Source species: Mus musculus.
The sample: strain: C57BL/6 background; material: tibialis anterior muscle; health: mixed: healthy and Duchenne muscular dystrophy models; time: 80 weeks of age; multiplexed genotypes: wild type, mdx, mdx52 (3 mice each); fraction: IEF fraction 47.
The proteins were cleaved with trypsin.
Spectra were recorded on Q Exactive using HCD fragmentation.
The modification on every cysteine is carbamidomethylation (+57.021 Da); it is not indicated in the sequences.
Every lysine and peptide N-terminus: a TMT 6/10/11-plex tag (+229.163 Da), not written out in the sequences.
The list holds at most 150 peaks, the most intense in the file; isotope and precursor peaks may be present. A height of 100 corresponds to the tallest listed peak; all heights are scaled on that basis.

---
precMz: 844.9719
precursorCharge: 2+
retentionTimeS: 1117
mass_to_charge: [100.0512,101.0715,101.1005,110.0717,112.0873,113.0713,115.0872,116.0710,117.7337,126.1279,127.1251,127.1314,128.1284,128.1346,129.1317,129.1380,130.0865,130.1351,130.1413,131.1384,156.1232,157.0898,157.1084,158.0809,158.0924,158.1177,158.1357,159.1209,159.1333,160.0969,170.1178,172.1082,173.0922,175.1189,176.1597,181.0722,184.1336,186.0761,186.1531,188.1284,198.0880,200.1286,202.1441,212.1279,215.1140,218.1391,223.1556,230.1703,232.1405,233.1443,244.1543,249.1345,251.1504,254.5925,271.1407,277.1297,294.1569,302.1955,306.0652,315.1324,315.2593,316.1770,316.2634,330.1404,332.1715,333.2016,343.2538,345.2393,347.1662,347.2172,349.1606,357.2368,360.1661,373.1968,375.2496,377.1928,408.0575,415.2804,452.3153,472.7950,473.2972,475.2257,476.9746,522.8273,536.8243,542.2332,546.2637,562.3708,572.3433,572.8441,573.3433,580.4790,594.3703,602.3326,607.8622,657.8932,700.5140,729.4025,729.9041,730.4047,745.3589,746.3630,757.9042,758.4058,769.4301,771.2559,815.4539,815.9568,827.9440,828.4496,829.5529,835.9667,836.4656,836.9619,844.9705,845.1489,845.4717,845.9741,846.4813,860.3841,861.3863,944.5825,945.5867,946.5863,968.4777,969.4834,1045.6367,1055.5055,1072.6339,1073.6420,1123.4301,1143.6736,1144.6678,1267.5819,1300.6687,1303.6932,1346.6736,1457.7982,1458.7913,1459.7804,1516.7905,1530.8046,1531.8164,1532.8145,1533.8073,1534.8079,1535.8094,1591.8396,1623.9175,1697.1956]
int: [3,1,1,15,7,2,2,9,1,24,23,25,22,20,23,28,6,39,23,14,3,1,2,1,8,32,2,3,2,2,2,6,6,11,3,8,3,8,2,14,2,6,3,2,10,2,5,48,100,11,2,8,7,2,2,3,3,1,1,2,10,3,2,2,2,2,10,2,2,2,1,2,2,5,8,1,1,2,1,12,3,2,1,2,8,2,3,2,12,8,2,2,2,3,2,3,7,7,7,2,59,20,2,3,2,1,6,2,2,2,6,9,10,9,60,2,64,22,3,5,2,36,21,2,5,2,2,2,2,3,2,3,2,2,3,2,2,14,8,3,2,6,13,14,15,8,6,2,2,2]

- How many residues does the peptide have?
  Its length is 12 residues.

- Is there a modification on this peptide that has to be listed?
  None to report.

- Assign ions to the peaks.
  {"101.07": "Imm-Q", "112.09": "Imm-R-17", "126.13": "reporter", "127.13": "reporter", "127.13": "reporter", "128.13": "reporter", "128.13": "reporter", "129.13": "reporter", "129.14": "reporter", "130.14": "reporter", "130.14": "reporter", "131.14": "reporter", "157.11": "y1-18", "158.09": "y1-17", "175.12": "y1", "215.11": "y2-17", "230.17": "tag ion", "232.14": "y2", "233.14": "y2 13C", "271.14": "int. AAQ", "315.13": "int. AQD", "315.26": "a1", "316.26": "a1 13C", "330.14": "y3-17", "343.25": "b1", "347.17": "y3", "475.23": "y4", "536.82": "b6^2", "546.26": "y5", "572.34": "b7^2", "572.84": "b7^2 13C", "573.34": "b7^2 13C2", "602.33": "int. KED", "607.86": "b8^2", "700.51": "b2", "729.40": "b10^2", "729.90": "b10^2 13C", "730.40": "b10^2 13C2", "745.36": "y8", "746.36": "y8 13C", "757.90": "b11^2", "758.41": "b11^2 13C", "829.55": "b3", "835.97": "prec-18^2", "836.47": "prec-18^2 13C", "836.96": "prec-18^2 13C2", "844.97": "prec^2", "845.47": "prec^2 13C", "845.97": "prec^2 13C2", "846.48": "prec^2 13C3", "860.38": "y9", "861.39": "y9 13C", "944.58": "b4", "945.59": "b4 13C", "946.59": "b4 13C2", "1072.63": "b6", "1073.64": "b6 13C", "1143.67": "b7", "1144.67": "b7 13C", "1346.67": "y11", "1457.80": "b10", "1458.79": "b10 13C"}

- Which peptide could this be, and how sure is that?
  * IKEDGAAAQDGR	99%